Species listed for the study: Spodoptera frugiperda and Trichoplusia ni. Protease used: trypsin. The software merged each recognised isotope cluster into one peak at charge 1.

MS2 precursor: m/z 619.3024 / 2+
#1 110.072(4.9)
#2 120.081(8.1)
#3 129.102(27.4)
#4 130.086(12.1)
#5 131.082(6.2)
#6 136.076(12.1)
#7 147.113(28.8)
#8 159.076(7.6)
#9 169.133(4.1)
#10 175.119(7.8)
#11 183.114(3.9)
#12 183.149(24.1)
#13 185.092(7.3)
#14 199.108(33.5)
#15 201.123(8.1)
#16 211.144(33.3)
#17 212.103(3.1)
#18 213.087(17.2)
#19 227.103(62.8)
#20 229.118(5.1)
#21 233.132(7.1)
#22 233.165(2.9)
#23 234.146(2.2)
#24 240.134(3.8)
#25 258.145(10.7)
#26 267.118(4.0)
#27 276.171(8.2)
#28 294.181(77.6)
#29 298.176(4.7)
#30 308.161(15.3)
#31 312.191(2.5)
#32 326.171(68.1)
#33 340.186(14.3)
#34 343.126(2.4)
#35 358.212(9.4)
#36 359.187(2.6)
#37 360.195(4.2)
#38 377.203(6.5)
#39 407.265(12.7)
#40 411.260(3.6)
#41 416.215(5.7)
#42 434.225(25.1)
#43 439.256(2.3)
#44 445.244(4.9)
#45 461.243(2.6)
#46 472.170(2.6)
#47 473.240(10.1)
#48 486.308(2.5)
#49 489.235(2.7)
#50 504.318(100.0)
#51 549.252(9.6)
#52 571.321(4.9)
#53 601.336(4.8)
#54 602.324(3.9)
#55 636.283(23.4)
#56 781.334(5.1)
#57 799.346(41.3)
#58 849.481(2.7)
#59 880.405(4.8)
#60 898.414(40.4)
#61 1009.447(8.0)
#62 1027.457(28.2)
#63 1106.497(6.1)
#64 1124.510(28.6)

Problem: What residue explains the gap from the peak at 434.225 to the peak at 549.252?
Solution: Observed difference: 115.027. Matching residue: aspartate (D). Residue mass: 115.027.

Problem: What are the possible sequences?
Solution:
#1 LPEVYSDGTEK | 0.99

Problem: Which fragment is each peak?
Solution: 326.171: int PEV; 799.346: y7; 898.414: y8; 211.144: b2; 147.113: y1; 1124.510: y10; 1027.457: y9; 129.102: y1-H2O; 434.225: y4; 183.149: a2; 636.283: y6; 308.161: int PEV-H2O; 340.186: b3; 130.086: y1-NH3; 136.076: Imm-Y; 258.145: y2-H2O; 549.252: y5; 1009.447: y9-H2O; 377.203: y3; 1106.497: y10-H2O; 416.215: y4-H2O; 781.334: y7-H2O; 880.405: y8-H2O; 602.324: b5; 411.260: a4; 489.235: int PEVY; 312.191: a3; 439.256: b4

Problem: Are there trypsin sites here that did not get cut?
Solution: Missed cleavages: none.

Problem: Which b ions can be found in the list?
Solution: b2, b3, b4 and b5.

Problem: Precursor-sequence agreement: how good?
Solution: +2.3 ppm, based on a calculated m/z of 619.3010.

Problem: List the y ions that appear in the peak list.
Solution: y1, y3, y4, y5, y6, y7, y8, y9 and y10.